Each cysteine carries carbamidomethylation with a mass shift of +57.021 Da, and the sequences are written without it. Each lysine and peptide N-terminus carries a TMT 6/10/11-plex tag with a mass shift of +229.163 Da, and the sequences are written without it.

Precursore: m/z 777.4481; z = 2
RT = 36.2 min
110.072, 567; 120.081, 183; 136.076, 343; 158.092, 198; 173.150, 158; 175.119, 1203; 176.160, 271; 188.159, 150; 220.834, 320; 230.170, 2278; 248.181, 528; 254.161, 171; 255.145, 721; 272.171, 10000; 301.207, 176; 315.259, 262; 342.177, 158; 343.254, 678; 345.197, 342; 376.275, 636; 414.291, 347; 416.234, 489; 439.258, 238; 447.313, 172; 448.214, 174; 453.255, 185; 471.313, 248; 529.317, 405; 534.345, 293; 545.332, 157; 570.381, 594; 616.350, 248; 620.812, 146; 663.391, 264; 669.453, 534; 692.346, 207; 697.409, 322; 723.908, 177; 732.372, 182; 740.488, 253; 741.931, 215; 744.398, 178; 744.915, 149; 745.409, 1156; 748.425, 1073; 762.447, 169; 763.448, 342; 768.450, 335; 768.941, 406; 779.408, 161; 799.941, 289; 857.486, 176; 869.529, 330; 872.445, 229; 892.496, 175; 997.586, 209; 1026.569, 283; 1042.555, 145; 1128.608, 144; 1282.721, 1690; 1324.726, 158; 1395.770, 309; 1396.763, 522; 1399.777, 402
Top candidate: LAGVVAEQGLDPR (prob. 99%)
Molecular formula: C65[13C]4H117N18[15N]O21
Precursor mass error: +2.6 ppm
Matched intensity: 58%
Bond coverage: 10 of 12
Observed mass: 1552.882 Da
Peptide ends: one end was not made by the enzyme
Stretches of unproven order: G9-D11
What each peak is:
110.072, 567 (?); 120.081, 183 (?); 136.076, 343 (?); 158.092, 198 (y1-17); 173.150, 158 (?); 175.119, 1203 (y1); 176.160, 271 (?); 188.159, 150 (?); 220.834, 320 (?); 230.170, 2278 (intact tag); 248.181, 528 (?); 254.161, 171 (y2-18); 255.145, 721 (y2-17); 272.171, 10000 (y2); 301.207, 176 (?); 315.259, 262 (a1); 342.177, 158 (?); 343.254, 678 (b1); 345.197, 342 (?); 376.275, 636 (?); 414.291, 347 (b2); 416.234, 489 (?); 439.258, 238 (?); 447.313, 172 (?); 448.214, 174 (?); 453.255, 185 (?); 471.313, 248 (b3); 529.317, 405 (?); 534.345, 293 (?); 545.332, 157 (?); 570.381, 594 (b4); 616.350, 248 (?); 620.812, 146 (?); 663.391, 264 (?); 669.453, 534 (b5); 692.346, 207 (?); 697.409, 322 (?); 723.908, 177 (?); 732.372, 182 (?); 740.488, 253 (b6); 741.931, 215 (?); 744.398, 178 (?); 744.915, 149 (?); 745.409, 1156 (?); 748.425, 1073 (?); 762.447, 169 (?); 763.448, 342 (?); 768.450, 335 (?); 768.941, 406 (?); 779.408, 161 (?); 799.941, 289 (?); 857.486, 176 (?); 869.529, 330 (b7); 872.445, 229 (?); 892.496, 175 (?); 997.586, 209 (b8); 1026.569, 283 (?); 1042.555, 145 (?); 1128.608, 144 (?); 1282.721, 1690 (b11); 1324.726, 158 (?); 1395.770, 309 (?); 1396.763, 522 (?); 1399.777, 402 (?)

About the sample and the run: The sample is from Oceanidesulfovibrio marinus. Recorded for this sample: run type: fraction series; strain: CS1; material: cells. The proteins were cleaved with trypsin. Mass spectrometer: Q Exactive Plus. Fragmentation method: HCD.